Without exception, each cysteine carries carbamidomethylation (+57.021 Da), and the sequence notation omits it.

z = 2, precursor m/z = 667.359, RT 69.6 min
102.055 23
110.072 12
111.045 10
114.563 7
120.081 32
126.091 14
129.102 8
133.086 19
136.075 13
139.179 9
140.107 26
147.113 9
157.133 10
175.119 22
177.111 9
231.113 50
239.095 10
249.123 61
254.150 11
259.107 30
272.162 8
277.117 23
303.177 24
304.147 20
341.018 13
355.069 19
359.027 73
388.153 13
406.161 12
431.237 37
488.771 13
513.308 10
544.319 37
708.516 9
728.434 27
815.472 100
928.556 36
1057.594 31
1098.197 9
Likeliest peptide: EFELSK[+56.0262]LQQR (90%)
Mods: propionylation on K6 | Formula: C59H96N16O19 | Theoretical neutral mass: 1332.7038 Da | Matched intensity: 58% | Cleavages seen: 8 of 9 | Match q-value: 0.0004 | Taxon: Mus musculus
Annotation: 102.06 [a1]; 120.08 [F immonium]; 175.12 [y1]; 249.12 [a2]; 254.15 [SK[+56.0262]-H2O internal]; 259.11 [b2-H2O]; 272.16 [SK[+56.0262] internal]; 277.12 [b2]; 303.18 [y2]; 388.15 [b3-H2O]; 406.16 [b3]; 431.24 [y3]; 544.32 [y4]; 728.43 [y5]; 815.47 [y6]; 928.56 [y7]; 1057.59 [y8]

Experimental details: The sample analysed here came from Mus musculus. The sample: strain: 3T3-L1; material: differentiating adipocyte cells; extract: acetyl-lysine peptide immunoaffinity enrichment. Enzyme used for proteolysis: trypsin. Measured on Q Exactive HF.